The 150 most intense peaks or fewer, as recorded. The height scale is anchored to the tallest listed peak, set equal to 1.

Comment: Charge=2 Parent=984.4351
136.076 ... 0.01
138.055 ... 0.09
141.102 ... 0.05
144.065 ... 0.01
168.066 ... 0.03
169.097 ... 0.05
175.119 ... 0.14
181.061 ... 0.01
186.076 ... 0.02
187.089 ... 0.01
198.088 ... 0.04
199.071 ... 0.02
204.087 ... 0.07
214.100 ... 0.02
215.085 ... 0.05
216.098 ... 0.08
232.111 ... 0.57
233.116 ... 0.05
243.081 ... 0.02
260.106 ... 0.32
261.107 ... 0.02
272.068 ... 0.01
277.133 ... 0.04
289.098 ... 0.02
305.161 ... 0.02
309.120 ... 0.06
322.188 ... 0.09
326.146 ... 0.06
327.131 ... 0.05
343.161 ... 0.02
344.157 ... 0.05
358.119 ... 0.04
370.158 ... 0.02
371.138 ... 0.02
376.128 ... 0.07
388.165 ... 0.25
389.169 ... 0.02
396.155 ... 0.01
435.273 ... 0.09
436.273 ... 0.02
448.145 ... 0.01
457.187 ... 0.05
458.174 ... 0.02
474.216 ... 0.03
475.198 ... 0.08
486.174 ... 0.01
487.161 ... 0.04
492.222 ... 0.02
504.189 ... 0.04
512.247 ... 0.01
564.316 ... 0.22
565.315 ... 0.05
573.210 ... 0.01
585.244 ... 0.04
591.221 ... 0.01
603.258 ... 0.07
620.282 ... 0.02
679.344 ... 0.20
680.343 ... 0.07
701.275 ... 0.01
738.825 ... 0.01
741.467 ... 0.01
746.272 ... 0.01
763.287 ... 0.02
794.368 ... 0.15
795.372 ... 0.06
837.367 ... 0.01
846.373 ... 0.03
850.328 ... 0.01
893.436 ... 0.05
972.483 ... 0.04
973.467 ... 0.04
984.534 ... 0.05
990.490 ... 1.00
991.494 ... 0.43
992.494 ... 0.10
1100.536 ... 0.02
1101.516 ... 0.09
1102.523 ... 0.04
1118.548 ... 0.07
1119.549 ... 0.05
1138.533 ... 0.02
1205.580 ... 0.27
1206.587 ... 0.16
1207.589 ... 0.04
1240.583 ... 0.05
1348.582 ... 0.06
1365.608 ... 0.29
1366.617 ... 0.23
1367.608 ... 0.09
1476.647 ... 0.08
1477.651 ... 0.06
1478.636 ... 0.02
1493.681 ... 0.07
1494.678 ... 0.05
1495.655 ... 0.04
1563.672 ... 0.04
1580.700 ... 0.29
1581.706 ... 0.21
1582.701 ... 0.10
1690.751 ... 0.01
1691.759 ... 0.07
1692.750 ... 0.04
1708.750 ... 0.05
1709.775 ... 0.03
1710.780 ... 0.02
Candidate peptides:
  C[Carbamidomethyl]VQSQC[Carbamidomethyl]SQPVDDELFR (confidence 0.99)
Molecular formula: C80H126N24O30S2
Monoisotopic mass: 1966.8513 Da
Mass error: +2.2 ppm
Explained intensity: 84%
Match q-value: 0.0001
Observed mass: 1966.856 Da
Ions assigned: 175.119 y1, 198.088 internal-QS-H2O, 216.098 internal-QS, 232.111 a2, 233.116 a2 13C, 260.106 b2, 261.107 b2 13C, 289.098 internal-QC[Carbamidomethyl], 305.161 y2-NH3, 322.188 y2, 326.146 internal-QSQ-H2O, 344.157 internal-QSQ, 358.119 internal-SQC[Carbamidomethyl]-H2O, 370.158 b3-H2O, 371.138 b3-NH3, 376.128 internal-SQC[Carbamidomethyl], 388.165 b3, 389.169 b3 13C, 435.273 y3, 436.273 y3 13C, 457.187 b4-H2O, 458.174 b4-NH3, 475.198 b4, 504.189 internal-QSQC[Carbamidomethyl], 564.316 y4, 565.315 y4 13C, 585.244 b5-H2O, 603.258 b5, 679.344 y5, 680.343 y5 13C, 738.825 y12-NH3^2+, 763.287 b6, 794.368 y6, 795.372 y6 13C, 846.373 y14-NH3^2+, 893.436 y7, 972.483 y8-H2O, 973.467 y8-NH3, 990.490 y8, 991.494 y8 13C, 992.494 y8 13C2, 1100.536 y9-H2O, 1101.516 y9-NH3, 1102.523 y9-NH3 13C, 1118.548 y9, 1119.549 y9 13C, 1205.580 y10, 1206.587 y10 13C, 1207.589 y10 13C2, 1348.582 y11-NH3, 1365.608 y11, 1366.617 y11 13C, 1476.647 y12-NH3, 1477.651 y12-NH3 13C, 1493.681 y12, 1494.678 y12 13C, 1563.672 y13-NH3, 1580.700 y13, 1581.706 y13 13C, 1582.701 y13 13C2, 1690.751 y14-H2O, 1708.750 y14

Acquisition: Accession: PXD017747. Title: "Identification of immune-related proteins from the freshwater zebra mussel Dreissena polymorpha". The sample is from Dreissena polymorpha. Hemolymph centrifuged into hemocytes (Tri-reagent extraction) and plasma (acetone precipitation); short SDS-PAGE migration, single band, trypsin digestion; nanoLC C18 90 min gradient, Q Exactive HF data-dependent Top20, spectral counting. Digestion protease: trypsin. Acquisition instrument: Q Exactive HF.